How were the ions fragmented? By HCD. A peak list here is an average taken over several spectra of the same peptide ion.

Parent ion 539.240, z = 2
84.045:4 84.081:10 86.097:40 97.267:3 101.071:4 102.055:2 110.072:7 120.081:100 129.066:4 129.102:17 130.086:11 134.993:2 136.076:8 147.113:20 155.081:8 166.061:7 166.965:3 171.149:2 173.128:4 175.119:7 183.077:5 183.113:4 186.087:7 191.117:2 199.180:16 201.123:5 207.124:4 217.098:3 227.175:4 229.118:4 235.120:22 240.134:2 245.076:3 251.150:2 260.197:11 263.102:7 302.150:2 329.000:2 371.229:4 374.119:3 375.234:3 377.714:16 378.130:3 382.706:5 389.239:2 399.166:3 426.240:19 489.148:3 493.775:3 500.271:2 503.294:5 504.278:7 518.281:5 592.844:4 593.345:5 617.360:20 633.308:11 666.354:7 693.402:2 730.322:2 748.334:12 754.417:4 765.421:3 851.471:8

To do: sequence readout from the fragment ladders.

Precursor m/z 539.240, charge 2+, neutral mass 1076.465 Da.

Beginning at water plus a proton (19.018), read the y ions from the C-terminus:
y1 147.113: +128.095 = K
y2 260.197: +113.084 = L/I
y3 389.239: +129.042 = E
y4 518.281: +129.042 = E
y5 633.308: +115.027 = D
y6 748.334: +115.026 = D
From: last y ion; to: whole peptide (MH+); difference: 329.14 = residues left unassigned

These singly charged ions give only part of the sequence: <329.14>DDEELK. Mass does not tell L from I, so L stands for either.

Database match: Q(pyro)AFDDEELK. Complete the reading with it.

329.14 Da is Q(pyro)AF, whose residues add up to 329.138.
Peptide mass: 1076.466 Da (calculated).

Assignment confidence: 99%
Fragment assignments: a(1) 84.05, K-NH3 immonium 84.08, L/I immonium 86.10, E immonium 102.06, F immonium 120.08, y(1)-H2O 129.10, y(1)-NH3 130.09, y(1) 147.11, a(2) 155.08, b(2) 183.08, DE internal 245.08, y(2) 260.20, FD internal 263.10, a(3) 302.15, y(3)-H2O 371.23, DEE internal 374.12, FDD internal 378.13, y(3) 389.24, DDEE internal 489.15, y(4)-H2O 500.27, y(4) 518.28, y(5) 633.31, y(6)-H2O 730.32, y(6) 748.33